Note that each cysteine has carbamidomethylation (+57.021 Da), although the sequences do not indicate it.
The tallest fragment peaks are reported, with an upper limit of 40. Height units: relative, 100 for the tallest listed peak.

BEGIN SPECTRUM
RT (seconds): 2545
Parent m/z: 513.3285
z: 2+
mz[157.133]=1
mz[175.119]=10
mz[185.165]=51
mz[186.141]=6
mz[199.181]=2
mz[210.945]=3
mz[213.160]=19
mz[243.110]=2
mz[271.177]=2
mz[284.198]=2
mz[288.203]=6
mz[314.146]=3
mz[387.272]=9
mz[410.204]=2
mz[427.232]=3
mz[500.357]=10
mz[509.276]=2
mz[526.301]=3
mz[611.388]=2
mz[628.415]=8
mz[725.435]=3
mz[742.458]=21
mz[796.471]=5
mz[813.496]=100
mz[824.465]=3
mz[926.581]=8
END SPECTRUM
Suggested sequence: VIANQLVIR
Reliability: 0.99
Competing matches: none in contention
Mods: none; Chemical formula: C46H84N14O12; Monoisotopic mass: 1024.6393 Da; Bonds covered: 8 of 8; From protein: Glucose-6-phosphate 1-dehydrogenase (zwf, Q578Q7); Measured neutral mass: 1024.642 Da
Annotated peaks:
mz,ion
175.119,y1+ +R
288.203,y2+ +I
387.272,y3+ +V
500.357,y4+ +L
628.415,y5+ +Q
742.458,y6+ +N
813.496,y7+ +A
926.581,y8+ +I
213.160,b2+ +VI
284.198,b3+ +A
526.301,b5+ +NQ
271.177,y2-NH3+
611.388,y5-NH3+
725.435,y6-NH3+
796.471,y7-NH3+
509.276,b5-NH3+
185.165,a2+
243.110,internal-NQ
314.146,internal-ANQ
427.232,internal-IANQ

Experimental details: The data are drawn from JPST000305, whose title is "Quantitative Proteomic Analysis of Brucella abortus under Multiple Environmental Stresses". Organism(s): Brucella abortus. Sample details: strain: 104-M; material: cells. Enzyme: trypsin. Instrument for these spectra: Q Exactive.